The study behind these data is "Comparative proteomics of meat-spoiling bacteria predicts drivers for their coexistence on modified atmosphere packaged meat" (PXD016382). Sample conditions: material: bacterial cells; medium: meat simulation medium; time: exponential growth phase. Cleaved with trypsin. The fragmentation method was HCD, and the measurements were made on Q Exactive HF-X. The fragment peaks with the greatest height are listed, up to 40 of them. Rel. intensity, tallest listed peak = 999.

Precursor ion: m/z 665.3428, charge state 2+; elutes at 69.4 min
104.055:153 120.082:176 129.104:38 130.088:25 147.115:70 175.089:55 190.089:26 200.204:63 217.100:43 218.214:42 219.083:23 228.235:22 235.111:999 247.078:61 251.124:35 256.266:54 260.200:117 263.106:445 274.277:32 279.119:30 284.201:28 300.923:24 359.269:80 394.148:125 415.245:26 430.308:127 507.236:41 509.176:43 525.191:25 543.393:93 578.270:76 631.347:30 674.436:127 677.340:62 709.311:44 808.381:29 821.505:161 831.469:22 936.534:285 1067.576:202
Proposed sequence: DFMDFMIAVLK
Certainty: 99%
Modifications: none | Calculated monoisotopic mass: 1328.6509 Da | Matched intensity: 85% | Residues whose order the peaks leave open: D1-F2
Peaks accounted for: 104.055 -> M immonium, 120.082 -> F immonium, 129.104 -> y(1)-H2O+, 130.088 -> y(1)-NH3+, 147.115 -> y(1)+, 219.083 -> internal MD-CO, 235.111 -> a(2)+, 247.078 -> internal MD, 251.124 -> internal FM-CO, 260.200 -> y(2)+, 263.106 -> b(2)+, 279.119 -> internal FM, 284.201 -> internal IAV, 359.269 -> y(3)+, 394.148 -> b(3)+, 415.245 -> internal MIAV, 430.308 -> y(4)+, 507.236 -> internal DFMI, 509.176 -> b(4)+, 525.191 -> internal MDFM, 543.393 -> y(5)+, 674.436 -> y(6)+, 821.505 -> y(7)+, 936.534 -> y(8)+, 1067.576 -> y(9)+